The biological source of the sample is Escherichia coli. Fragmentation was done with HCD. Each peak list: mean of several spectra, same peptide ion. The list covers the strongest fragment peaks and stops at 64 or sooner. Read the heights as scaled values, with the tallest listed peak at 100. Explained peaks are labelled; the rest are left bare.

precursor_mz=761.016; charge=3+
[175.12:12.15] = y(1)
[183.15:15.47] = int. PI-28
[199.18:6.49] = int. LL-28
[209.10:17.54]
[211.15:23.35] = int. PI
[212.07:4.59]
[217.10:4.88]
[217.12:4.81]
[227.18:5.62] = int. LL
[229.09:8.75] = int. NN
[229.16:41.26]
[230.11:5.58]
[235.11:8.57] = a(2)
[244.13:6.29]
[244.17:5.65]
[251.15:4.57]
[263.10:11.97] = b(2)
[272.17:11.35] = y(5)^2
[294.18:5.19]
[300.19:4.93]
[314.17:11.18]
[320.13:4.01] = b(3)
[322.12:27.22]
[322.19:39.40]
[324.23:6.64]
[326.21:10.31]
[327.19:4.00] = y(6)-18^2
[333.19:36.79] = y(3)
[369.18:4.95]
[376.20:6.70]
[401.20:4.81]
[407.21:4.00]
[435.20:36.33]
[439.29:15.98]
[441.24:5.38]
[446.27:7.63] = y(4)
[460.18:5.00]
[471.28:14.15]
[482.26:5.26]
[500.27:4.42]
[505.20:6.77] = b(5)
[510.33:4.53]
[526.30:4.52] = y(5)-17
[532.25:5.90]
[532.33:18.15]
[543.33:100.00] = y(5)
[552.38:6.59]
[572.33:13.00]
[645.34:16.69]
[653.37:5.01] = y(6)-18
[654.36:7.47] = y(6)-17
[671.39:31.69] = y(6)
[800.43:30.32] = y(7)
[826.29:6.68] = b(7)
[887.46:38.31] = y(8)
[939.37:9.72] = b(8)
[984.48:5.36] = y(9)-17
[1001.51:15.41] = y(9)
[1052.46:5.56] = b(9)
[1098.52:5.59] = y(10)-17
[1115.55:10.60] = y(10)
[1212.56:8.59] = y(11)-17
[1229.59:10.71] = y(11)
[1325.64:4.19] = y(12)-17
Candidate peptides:
1) FDGNAC[Cysteinyl]VLLNNNSEQPIGTR | very strong, 99%
Modified residues: cysteinylation on C6
Chemical formula: C93H149N29O34S2
Explained intensity: 55%
Backbone bonds with an ion: 15 of 19